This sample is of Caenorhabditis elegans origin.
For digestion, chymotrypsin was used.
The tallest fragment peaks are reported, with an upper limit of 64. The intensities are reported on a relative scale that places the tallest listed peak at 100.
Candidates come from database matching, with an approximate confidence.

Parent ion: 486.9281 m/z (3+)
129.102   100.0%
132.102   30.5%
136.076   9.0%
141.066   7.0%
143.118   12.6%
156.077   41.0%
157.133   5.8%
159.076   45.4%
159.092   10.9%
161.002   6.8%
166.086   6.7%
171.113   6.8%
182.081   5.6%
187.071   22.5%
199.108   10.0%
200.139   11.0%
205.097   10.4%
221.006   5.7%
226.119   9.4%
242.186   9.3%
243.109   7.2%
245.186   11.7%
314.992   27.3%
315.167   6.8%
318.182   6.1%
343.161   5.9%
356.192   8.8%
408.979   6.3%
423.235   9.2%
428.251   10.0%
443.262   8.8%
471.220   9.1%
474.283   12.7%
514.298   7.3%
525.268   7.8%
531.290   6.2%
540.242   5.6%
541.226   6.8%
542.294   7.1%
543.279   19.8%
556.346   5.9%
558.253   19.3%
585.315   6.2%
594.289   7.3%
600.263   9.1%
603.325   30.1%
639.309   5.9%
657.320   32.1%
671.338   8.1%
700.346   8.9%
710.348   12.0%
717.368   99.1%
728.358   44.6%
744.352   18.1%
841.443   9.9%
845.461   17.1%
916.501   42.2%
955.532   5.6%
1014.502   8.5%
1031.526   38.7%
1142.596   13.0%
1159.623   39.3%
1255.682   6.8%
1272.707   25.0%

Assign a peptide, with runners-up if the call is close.
DALKDAKNERLW
Probability correct: 99%

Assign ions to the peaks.
mz,ion
159.08,a2
159.09,W immonium
187.07,b2
200.14,int. AK
205.10,y1
242.19,int. LK
315.17,int. KDA
318.18,y2
423.24,y6^2
428.25,b4
443.26,int. KDAK
474.28,y3
525.27,b5-H2O
543.28,b5
585.32,y4-H2O
603.33,y4
700.35,y5-NH3
717.37,y5
845.46,y6
916.50,y7
1014.50,y8-NH3
1031.53,y8
1142.60,y9-NH3
1159.62,y9
1255.68,y10-NH3
1272.71,y10